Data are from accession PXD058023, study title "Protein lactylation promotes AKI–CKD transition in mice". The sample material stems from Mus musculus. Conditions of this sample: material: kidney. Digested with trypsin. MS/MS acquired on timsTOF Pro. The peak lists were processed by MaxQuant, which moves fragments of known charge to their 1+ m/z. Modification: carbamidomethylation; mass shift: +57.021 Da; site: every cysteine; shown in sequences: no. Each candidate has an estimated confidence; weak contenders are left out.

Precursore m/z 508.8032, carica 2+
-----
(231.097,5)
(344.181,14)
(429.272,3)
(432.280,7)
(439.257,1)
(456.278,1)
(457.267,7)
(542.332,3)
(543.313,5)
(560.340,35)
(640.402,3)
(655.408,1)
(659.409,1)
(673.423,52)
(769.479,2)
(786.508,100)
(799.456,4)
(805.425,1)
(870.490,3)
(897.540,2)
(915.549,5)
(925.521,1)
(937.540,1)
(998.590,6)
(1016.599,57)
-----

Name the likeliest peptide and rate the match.
TELIQK(+86.04)AK
Assignment confidence: fairly confident

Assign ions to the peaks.
786.508	y6
1016.599	precursor
673.423	y5
560.340	y4
344.181	b3
457.267	b4
432.280	y3
543.313	y4-NH3
915.549	y7
231.097	b2
799.456	b6
870.490	b7
429.272	a4
542.332	y4-H2O
769.479	y6-NH3
897.540	y7-H2O
456.278	IQK(+86.04) internal
439.257	b4-H2O

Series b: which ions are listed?
b2, b3, b4, b6 and b7.

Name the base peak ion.
The ion y6 accounts for m/z 786.508: the last 6 residues (LIQKAK), charge 1+.

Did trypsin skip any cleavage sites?
No missed sites.